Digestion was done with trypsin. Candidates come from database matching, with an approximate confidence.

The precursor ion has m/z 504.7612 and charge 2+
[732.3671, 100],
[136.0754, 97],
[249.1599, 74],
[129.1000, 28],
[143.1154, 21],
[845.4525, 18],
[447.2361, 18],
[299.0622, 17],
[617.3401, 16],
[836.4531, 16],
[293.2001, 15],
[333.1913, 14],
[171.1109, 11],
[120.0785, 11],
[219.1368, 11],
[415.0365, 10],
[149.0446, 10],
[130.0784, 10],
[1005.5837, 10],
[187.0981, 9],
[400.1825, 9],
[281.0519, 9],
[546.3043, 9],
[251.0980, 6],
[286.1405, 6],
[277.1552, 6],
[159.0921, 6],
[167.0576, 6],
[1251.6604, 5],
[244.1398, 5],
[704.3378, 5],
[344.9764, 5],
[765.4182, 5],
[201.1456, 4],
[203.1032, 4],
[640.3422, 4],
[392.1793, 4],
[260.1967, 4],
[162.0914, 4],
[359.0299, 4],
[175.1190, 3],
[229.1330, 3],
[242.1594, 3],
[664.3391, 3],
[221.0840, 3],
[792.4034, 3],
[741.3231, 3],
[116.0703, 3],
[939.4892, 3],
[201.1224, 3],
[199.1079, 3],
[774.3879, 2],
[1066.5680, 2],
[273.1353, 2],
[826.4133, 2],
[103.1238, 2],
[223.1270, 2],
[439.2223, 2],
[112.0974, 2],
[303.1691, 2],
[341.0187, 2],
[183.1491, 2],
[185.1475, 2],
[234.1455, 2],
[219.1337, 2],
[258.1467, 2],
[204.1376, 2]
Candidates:
#1 YIDAVNWK (99%)
Calculated monoisotopic mass: 1007.5076 Da; Precursor error: +0.2 ppm; Share of listed intensity explained: 56%; Backbone bonds with an ion: 6 of 7; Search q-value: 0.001; Observed mass: 1007.508 Da
Fragment assignments:
- imm(Y), 136.0754
- imm(W), 159.0921
- internal AV, 171.1109
- a2, 249.1599
- b2, 277.1552
- internal DAV, 286.1405
- y2, 333.1913
- b3, 392.1793
- internal DAVN, 400.1825
- y3, 447.2361
- y4, 546.3043
- y5, 617.3401
- y6, 732.3671
- y7, 845.4525